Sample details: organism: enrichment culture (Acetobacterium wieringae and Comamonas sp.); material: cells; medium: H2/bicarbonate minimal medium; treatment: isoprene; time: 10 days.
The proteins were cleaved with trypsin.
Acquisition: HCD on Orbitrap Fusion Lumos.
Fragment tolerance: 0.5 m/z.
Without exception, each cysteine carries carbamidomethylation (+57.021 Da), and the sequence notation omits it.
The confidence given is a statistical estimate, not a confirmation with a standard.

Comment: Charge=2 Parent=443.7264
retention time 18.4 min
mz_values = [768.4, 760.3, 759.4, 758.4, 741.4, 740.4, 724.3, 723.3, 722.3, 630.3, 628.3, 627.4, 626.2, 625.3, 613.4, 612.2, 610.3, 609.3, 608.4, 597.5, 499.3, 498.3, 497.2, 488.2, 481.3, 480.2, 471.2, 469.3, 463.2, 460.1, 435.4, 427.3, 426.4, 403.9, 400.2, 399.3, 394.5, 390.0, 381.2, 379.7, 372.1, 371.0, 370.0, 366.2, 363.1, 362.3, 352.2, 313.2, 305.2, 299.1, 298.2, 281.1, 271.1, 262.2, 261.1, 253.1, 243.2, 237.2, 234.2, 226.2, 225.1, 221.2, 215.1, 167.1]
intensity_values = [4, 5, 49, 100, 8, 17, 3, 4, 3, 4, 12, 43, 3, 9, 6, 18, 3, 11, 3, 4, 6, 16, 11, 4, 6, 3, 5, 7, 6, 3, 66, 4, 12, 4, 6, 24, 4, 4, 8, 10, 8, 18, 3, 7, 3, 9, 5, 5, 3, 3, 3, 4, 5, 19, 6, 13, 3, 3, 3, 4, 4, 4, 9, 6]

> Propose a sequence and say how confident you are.
KMEVHDK, probability 99%

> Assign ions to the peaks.
262.2 = y_2, 399.3 = y_3, 498.3 = y_4, 627.4 = y_5, 758.4 = y_6, 379.7 = y_6(2+), 488.2 = b_4, 625.3 = b_5, 740.4 = b_6, 381.2 = y_3-18, 481.3 = y_4-17, 609.3 = y_5-18, 243.2 = b_2-17, 471.2 = b_4-17, 608.4 = b_5-17, 722.3 = b_6-18, 723.3 = b_6-17, 371.0 = b_6(2+) or y_6-18(2+), 400.2 = y_3 M+1, 499.3 = y_4 M+1, 626.2 = b_5 M+1, 628.3 = y_5 M+1, 724.3 = b_6-17 M+1, 759.4 = y_6 M+1

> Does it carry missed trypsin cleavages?
The enzyme failed to cut after K1, giving a count of 1.

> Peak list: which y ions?
y2, y3, y4, y5 and y6.

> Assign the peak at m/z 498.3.
m/z 498.3, ion y_4, the last 4 residues (VHDK), charge 1+.

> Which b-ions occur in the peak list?
b4, b5 and b6.